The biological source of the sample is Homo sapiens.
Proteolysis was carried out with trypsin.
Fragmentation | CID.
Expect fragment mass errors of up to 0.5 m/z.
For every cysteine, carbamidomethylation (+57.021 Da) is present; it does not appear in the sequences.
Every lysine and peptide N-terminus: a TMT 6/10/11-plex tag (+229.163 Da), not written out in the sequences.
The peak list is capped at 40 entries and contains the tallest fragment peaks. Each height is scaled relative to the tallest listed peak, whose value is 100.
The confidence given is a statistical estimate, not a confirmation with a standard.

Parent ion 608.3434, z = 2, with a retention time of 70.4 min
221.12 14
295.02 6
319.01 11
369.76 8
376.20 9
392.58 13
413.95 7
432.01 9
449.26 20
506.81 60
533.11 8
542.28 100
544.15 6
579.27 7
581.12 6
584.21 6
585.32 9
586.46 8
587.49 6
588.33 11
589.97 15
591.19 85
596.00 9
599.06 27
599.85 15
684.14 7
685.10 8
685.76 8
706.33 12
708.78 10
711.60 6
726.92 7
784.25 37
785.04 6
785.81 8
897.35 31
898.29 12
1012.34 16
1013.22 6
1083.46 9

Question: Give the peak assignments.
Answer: 319.01 y3, 432.01 y4, 685.10 b4, 784.25 b5, 897.35 b6, 1012.34 b7, 1083.46 b8, 413.95 y4-H2O, 599.06 precursor-H2O++, 898.29 b6 isotope, 1013.22 b7 isotope

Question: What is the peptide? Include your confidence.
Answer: IENVVLDAN
Est. probability: 0.99

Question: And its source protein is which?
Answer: Polyadenylate-binding protein-interacting protein 1 (PAIP1, Q9H074), residues 349 to 357.

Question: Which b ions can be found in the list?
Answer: b4, b5, b6, b7 and b8.

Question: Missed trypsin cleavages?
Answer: It has none.